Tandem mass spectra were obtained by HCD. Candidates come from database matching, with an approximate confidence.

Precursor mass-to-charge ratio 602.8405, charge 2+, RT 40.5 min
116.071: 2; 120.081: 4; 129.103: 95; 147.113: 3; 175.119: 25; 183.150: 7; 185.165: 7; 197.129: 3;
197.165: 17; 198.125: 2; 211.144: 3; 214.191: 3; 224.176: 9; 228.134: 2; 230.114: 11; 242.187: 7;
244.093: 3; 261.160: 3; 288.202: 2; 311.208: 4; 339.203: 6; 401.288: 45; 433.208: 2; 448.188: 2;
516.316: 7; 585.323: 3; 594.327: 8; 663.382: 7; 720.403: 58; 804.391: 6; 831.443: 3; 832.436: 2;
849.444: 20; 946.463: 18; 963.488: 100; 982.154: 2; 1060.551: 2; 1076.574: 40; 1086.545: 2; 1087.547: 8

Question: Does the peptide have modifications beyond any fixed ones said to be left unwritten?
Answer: None.

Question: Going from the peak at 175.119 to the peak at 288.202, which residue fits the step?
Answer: Observed 113.083, residue mass 113.084, matched to leucine or isoleucine (L/I).

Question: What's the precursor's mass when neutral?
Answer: Result 1203.666 Da; calc: (m/z − 1.00728) × 2.

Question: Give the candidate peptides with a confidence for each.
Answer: KINEGFDLLR
ID confidence: very strong

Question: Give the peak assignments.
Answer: y1 at 175.119, y2 at 288.202, y3 at 401.288, y4 at 516.316, y5 at 663.382, y6 at 720.403, y7 at 849.444, y8 at 963.488, y9 at 1076.574, b2 at 242.187, b7 at 804.391, y7-H2O at 831.443, y8-NH3 at 946.463, b2-H2O at 224.176, b3-NH3 at 339.203, a2 at 214.191, p-NH3++ at 594.327, int. IN at 228.134, int. NE at 244.093, int. GFDL at 433.208, imm F at 120.081

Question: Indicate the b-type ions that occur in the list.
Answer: b2 and b7.

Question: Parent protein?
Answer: Alcohol dehydrogenase 1C (ADH1C, P00326), residues 355 to 364.

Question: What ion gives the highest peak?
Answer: The peak at m/z 963.488 is the ion y8, which here means the last 8 residues (NEGFDLLR), charge 1+.